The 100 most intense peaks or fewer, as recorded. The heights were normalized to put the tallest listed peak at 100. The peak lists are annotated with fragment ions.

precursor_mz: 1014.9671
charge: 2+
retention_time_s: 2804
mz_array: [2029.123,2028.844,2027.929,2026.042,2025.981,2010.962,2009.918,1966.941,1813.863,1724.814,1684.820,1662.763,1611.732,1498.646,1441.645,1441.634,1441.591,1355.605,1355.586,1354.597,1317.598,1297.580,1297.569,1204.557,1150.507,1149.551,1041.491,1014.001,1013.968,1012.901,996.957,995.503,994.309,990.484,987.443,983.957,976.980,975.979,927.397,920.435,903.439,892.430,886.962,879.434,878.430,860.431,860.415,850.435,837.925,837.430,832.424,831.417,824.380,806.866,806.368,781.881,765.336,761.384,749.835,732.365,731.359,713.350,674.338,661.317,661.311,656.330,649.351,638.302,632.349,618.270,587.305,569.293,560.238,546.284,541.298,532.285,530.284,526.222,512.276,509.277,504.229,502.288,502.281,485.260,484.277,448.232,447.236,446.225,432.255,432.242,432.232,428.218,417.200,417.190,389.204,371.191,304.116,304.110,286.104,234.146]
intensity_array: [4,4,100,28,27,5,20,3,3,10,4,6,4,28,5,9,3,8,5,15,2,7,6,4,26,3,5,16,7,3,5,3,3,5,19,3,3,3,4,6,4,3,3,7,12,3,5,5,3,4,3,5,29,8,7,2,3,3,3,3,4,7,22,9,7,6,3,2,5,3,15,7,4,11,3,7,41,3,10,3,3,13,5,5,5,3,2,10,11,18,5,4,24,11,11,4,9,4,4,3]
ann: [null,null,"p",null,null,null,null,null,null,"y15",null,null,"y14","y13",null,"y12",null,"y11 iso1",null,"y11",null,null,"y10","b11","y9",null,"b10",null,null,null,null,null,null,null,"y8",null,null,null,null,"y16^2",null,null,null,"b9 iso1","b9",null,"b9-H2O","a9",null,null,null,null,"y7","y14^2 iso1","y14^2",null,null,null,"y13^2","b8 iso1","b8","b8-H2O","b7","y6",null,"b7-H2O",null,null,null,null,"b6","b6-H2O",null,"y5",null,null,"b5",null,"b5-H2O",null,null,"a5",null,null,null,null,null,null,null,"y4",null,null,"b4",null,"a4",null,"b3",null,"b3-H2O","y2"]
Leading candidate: TSDILGSGFYYYDNPTSK at M+1 (very likely)
Modified residues: none
Theoretical neutral mass: 2026.9160 Da
Share of listed intensity explained: 62%
Bond coverage: 14 of 17
Residues the ladder does not order: T1-S2, P15-T16, S17-K18

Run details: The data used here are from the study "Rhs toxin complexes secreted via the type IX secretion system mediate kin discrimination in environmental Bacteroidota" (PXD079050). The biological source of the sample is Chryseobacterium nematophagum. Sample conditions: material: culture supernatant (secreted proteins); time: overnight culture; extract: TCA precipitation. Proteins were digested with trypsin. Spectrometer: timsTOF HT.